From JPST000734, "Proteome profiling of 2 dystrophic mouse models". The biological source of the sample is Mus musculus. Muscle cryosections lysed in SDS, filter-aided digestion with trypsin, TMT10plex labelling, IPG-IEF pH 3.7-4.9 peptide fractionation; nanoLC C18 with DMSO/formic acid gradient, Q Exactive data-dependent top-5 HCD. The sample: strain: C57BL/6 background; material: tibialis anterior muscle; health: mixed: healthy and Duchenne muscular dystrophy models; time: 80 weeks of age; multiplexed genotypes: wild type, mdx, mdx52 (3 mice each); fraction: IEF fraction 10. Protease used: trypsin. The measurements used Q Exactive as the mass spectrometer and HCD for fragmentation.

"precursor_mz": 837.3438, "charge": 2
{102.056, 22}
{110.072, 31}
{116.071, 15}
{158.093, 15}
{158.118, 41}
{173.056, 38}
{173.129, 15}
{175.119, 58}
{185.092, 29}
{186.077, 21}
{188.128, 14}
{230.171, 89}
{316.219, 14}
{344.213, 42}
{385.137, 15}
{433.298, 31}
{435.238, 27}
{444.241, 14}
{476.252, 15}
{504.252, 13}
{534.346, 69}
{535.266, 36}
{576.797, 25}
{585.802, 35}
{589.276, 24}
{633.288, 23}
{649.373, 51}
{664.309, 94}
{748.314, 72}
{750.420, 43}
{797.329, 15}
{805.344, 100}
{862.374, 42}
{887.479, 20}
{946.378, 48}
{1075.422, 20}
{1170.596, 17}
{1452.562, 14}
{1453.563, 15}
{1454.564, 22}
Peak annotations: 175.119 [y1] | 535.266 [y4] | 664.309 [y5] | 344.213 [b1] | 633.288 [b3] | 748.314 [b4] | 158.093 [y1-NH3] | 862.374 [y7-CH4SO] | 946.378 [b6-CH4SO] | 1075.422 [b7-CH4SO] | 316.219 [a1] | 476.252 [a2] | 805.344 [prec-CH4SO²⁺] | 102.056 [imm. E] | 230.171 [whole tag]
Potential peptides:
1) [+229.1629]-NC[+57.0215]EDM[+15.9949]DEC[+57.0215]SIR: 99%
Modified residues: a TMT 6/10/11-plex tag on the N-terminus, carbamidomethylation on C2, oxidation on M5 and carbamidomethylation on C8
Chemical formula: C60[13C]4H105N18[15N]O27S3
Share of listed intensity explained: 51%
Cleavages seen: 6 of 10
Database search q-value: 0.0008
Source protein: Fibrillin-1 (Fbn1, Q61554)
Position in protein: 571-581
Observed mass: 1672.673 Da
Order not fixed by the main ion series: C2-E3, M5-D6, C8-I10